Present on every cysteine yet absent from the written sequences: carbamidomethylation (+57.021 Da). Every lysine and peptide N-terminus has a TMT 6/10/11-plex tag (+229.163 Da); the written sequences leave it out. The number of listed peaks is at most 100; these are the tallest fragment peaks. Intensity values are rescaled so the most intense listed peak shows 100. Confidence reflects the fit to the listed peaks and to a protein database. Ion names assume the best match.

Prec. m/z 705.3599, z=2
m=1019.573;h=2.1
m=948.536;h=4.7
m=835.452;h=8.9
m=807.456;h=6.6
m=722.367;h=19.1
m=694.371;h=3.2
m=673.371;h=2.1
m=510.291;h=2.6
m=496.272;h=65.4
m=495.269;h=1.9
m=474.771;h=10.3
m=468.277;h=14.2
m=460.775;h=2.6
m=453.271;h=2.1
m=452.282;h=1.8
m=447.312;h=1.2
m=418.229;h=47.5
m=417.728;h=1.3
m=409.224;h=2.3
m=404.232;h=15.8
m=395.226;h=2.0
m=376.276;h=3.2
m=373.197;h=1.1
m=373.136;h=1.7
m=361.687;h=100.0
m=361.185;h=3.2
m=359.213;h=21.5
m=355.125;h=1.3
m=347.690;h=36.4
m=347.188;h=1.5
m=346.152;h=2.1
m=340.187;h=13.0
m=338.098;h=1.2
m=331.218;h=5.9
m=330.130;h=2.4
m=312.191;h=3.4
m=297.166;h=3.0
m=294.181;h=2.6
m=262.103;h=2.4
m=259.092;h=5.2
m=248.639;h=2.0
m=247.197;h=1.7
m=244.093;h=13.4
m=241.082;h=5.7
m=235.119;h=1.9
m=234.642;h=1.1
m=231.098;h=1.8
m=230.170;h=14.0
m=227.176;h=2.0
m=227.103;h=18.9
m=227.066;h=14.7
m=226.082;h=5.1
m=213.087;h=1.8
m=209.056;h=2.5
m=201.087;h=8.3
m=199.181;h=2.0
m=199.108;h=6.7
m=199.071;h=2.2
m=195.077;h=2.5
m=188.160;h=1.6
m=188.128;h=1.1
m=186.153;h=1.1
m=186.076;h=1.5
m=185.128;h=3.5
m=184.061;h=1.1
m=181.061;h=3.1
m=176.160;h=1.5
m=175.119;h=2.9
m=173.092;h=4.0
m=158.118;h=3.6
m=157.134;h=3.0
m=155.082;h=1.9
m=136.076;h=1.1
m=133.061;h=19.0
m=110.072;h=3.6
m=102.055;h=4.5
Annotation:
- 496.27: b2
- 418.23: b5 2+
- 359.21: b1
- 722.37: b4
- 133.06: y1
- 227.10: int PE
- 468.28: a2
- 230.17: intact tag
- 244.09: y2-H2O
- 340.19: int PEI
- 474.77: b6 2+
- 835.45: b5
- 201.09: int AE
- 199.11: int PE-CO
- 807.46: a5
- 331.22: a1
- 241.08: int EE-H2O
- 259.09: int EE
- 948.54: b6
- 102.06: immonium E
- 173.09: int AE-CO
- 110.07: immonium H
- 185.13: int LA
- 694.37: a4
- 157.13: int LA-CO
- 510.29: b7 2+
- 262.10: y2
- 330.13: int AEE
- 409.22: b5-H2O 2+
- 1019.57: b7
- 453.27: int PEIL
- 227.18: int IL
- 199.18: int IL-CO
- 235.12: int HP
- 231.10: int EE-CO
- 373.14: y3-H2O
Best hit: EHPEILAEEN - 0.99
Molecular formula: C58[13C]4H97N14[15N]O22
Theoretical neutral mass: 1408.7037 Da
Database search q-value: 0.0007
Source protein: Probable tRNA(His) guanylyltransferase (Thg1l, Q9CY52)
Location: 289-298
Measured neutral mass: 1408.705 Da
Stretches of unproven order: P3-E4

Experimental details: The sample under study is from Mus musculus. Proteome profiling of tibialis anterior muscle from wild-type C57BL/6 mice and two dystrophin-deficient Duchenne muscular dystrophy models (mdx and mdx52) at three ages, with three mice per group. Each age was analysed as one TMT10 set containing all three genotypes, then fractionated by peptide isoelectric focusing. Conditions of this sample: strain: C57BL/6 background; material: tibialis anterior muscle; health: mixed: healthy and Duchenne muscular dystrophy models; time: 16 weeks of age; multiplexed genotypes: wild type, mdx, mdx52 (3 mice each); fraction: IEF fraction 19. The proteins had been digested by trypsin. Tandem mass spectra were obtained on Q Exactive by means of HCD fragmentation.